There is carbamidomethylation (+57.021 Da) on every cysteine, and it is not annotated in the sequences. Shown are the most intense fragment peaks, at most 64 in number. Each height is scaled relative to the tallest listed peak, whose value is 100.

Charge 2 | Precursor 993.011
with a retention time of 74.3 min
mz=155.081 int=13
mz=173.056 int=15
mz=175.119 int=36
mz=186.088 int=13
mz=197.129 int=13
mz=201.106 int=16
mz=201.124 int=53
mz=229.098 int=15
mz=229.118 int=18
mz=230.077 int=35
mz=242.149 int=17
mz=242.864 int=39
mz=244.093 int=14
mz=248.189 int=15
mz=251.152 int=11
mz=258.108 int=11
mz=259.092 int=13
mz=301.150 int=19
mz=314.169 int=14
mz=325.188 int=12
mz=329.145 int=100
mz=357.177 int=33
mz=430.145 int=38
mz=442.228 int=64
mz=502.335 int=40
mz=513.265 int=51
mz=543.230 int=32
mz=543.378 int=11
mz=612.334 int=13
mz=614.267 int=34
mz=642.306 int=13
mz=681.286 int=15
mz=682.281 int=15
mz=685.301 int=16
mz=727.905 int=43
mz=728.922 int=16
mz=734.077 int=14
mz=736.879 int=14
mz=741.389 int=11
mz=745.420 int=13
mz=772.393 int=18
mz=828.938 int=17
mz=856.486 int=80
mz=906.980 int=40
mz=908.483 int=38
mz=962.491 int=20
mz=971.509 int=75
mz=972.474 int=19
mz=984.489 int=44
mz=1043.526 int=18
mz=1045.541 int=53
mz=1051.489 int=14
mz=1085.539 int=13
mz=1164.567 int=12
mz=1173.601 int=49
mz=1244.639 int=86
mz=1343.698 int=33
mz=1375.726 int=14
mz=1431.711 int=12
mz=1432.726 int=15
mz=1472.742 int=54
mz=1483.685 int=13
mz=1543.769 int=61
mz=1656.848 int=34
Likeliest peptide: [Carbamyl]-EGVLAEVAQHYQDTLIR
Assignment confidence: secure, 99%
Modifications: carbamylation on the N-terminus
Chemical formula: C86H137N25O29
Theoretical neutral mass: 1984.0014 Da
Share of listed intensity explained: 58%
Bond coverage: 13 of 16
From protein: Ras GTPase-activating-like protein IQGAP1 (IQGAP1, P46940)
Location: 569-585
Taxon: Homo sapiens
Ion assignments: 173.056 is b_1, 175.119 is y_1, 201.124 is int(EV-CO), 229.118 is int(EV), 230.077 is b_2, 244.093 is int(QD), 301.150 is a_3, 314.169 is int(LAE), 329.145 is b_3, 442.228 is b_4, 502.335 is y_4, 513.265 is b_5, 642.306 is b_6, 736.879 is y_12++, 741.389 is b_7, 745.420 is y_6, 772.393 is y_13++, 828.938 is y_14++, 906.980 is y_16++, 908.483 is y_7, 984.489 is precursor-NH3++, 1045.541 is y_8, 1173.601 is y_9, 1244.639 is y_10, 1343.698 is y_11, 1472.742 is y_12, 1483.685 is b_13, 1543.769 is y_13, 1656.848 is y_14

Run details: Organism of origin: Homo sapiens. Recorded for this sample: strain: HCA2-hTert; material: primary fibroblasts; genotype: wild type; treatment: heavy SILAC labeling (13C6 Arg, 13C6 Lys); time: 4 days of labeling; medium: SILAC MEM with 15% dialyzed FBS; setting: confluent quiescent culture; fraction: 4. MS2 fragmentation method: HCD.